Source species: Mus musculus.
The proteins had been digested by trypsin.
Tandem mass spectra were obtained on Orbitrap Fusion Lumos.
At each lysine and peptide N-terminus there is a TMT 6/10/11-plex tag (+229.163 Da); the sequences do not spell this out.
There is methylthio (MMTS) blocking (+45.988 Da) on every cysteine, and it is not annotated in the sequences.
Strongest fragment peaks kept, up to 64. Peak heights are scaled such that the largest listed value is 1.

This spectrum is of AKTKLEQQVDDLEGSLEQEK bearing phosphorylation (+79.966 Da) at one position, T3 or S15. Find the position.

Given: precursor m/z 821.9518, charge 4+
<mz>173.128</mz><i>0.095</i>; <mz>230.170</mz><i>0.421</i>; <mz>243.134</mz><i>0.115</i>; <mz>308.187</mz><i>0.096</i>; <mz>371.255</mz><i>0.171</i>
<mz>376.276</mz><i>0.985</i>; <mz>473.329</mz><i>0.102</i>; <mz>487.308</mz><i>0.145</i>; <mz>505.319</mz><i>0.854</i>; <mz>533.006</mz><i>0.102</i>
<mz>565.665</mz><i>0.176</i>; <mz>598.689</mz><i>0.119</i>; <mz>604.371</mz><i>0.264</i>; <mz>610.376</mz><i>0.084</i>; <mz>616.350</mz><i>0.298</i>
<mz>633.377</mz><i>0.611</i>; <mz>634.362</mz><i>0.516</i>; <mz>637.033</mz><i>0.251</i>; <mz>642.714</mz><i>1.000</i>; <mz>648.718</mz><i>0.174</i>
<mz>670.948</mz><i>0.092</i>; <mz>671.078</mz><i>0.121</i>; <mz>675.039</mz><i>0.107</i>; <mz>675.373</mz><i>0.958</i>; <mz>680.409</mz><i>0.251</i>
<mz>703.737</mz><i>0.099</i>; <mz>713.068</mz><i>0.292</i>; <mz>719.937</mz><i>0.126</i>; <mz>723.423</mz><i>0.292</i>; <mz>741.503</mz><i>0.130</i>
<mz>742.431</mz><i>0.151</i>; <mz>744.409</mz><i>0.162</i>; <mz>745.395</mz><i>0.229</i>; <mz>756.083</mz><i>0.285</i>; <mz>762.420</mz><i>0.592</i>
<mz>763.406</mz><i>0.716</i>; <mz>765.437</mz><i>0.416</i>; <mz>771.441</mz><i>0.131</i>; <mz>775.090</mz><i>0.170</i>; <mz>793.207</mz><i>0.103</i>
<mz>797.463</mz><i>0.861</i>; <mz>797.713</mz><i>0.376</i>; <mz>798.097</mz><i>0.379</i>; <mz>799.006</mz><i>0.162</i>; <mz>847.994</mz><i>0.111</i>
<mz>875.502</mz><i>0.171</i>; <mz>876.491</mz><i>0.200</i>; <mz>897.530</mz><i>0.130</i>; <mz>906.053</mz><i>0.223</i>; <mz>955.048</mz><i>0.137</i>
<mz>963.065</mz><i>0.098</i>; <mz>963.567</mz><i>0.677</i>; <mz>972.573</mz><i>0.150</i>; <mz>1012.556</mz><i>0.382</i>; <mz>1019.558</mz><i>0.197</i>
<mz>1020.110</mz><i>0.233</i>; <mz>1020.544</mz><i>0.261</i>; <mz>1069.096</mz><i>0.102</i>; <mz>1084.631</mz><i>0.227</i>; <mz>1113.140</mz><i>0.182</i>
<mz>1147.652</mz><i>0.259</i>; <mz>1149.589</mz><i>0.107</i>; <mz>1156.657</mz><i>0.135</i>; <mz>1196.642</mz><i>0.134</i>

With the modification at T3, the peptide reads AKT(+79.97)KLEQQVDDLEGSLEQEK. The site that agrees with b11+++ at 675.373, b12+++ at 713.068 and b11++ at 1012.556 is T3 and not S15.

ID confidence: 0.99
Fragment matches:
intact tag: 230.17
int LE: 243.13
y3-H2O++: 308.19
b3-H3PO4++: 371.26
y1: 376.28
y2-H2O: 487.31
y2: 505.32
b8+++: 565.67
b9+++: 598.69
y3-NH3: 616.35
y3: 633.38
b10+++: 637.03
b6-H3PO4++: 670.95
b11+++: 675.37
b12+++: 713.07
b6++: 719.94
b3-H3PO4: 741.50
y4-H2O: 744.41
y4-NH3: 745.40
b13+++: 756.08
y4: 762.42
b14+++: 775.09
precursor-H3PO4++++: 797.46
precursor-H3PO4++++ M+1: 797.71
b8-H3PO4++: 799.01
b8++: 847.99
y5: 875.50
b9++: 897.53
b10-H3PO4++: 906.05
b10++: 955.05
b11-H3PO4++: 963.57
b11++: 1012.56
y7: 1019.56
b12-H3PO4++: 1020.11
b12++: 1069.10
b13-H3PO4++: 1084.63
b14-H3PO4++: 1113.14
b15-H3PO4++: 1156.66
b15-H2O++: 1196.64